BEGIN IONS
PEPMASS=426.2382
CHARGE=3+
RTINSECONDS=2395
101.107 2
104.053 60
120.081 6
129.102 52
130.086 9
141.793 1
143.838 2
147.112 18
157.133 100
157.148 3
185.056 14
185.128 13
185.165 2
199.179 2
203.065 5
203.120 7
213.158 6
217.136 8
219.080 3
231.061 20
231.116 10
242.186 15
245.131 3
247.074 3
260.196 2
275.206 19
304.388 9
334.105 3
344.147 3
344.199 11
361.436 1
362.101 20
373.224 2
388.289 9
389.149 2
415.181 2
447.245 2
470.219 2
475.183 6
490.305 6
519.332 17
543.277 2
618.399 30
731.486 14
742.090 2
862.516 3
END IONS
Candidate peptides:
1) AIDDMIVMLKK, 0.99
Mods: none
Calculated mass: 1275.6931 Da
Precursor mass error: -0.2 ppm
Intensity explained: 89%
Bond coverage: 8 of 10
Order not shown by the fragments: A1-I2
Ions assigned: imm(K) = 101.107, imm(M) = 104.053, y1-H2O = 129.102, y1-NH3 = 130.086, y1 = 147.112, a2 = 157.133, b2 = 185.128, int. IV-CO = 185.165, int. DD-CO = 203.065, int. VM-CO = 203.120, int. IV = 213.158, int. MI-CO = 217.136, int. DM-CO = 219.080, int. DD = 231.061, int. VM = 231.116, int. LK = 242.186, int. MI = 245.131, int. DM = 247.074, y2 = 275.206, int. MIV = 344.199, int. DDM = 362.101, int. MLK = 373.224, y3 = 388.289, b4 = 415.181, int. IDDM = 475.183, y4 = 519.332, y5 = 618.399, y6 = 731.486, y7 = 862.516

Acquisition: The material is from Prorocentrum donghaiense. Experimental condition: material: cells (field phytoplankton); setting: coastal sea, dinoflagellate bloom area; extract: tryptic peptides, high-pH reversed-phase fraction. The peptides come from proteins digested with trypsin. Fragment spectra were generated by HCD and measured on Q Exactive HF.